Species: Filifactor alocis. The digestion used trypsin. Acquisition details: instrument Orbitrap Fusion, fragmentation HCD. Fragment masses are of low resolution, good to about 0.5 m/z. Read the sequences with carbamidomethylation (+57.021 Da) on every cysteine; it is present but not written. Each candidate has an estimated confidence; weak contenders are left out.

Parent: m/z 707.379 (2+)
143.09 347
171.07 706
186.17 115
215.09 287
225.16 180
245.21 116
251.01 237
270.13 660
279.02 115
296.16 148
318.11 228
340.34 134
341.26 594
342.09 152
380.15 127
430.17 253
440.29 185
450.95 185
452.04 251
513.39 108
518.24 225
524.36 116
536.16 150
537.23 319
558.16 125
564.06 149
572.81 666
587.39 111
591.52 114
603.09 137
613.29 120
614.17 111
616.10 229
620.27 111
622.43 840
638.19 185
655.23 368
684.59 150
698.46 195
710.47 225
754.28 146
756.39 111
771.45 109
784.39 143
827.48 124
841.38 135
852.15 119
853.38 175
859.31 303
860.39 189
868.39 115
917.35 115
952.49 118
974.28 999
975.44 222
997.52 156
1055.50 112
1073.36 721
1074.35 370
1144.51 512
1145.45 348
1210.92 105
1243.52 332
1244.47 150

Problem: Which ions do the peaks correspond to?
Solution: y3 +NGK (318.11), y5 +TV (518.24), y6 +H (655.23), y8 +GF (859.31), y8++ (430.17), y9 +D (974.28), y10 +V (1073.36), y11 +A (1144.51), y11++ (572.81), y12 +V (1243.52), y12++ (622.43), b2 +AV (171.07), b3 +V (270.13), b4 +A (341.26), b5 +V (440.29), b10 (997.52), y2-H2O (186.17), y6-NH3 (638.19), y7-H2O (784.39), y8-H2O (841.38), y10-H2O (1055.50), a2 (143.09), y10++ or b6-H2O (537.23), p-H2O++ (698.46), y8 iso1 (860.39), y9 iso1 (975.44), y10 iso1 (1074.35), y11 iso1 (1145.45), y12 iso1 (1244.47)

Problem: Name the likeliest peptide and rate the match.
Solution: AVVAVDGFHTVNGK (confidence 99%)

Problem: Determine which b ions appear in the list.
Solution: b2, b3, b4, b5 and b10.

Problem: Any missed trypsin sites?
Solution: Missed sites: 0.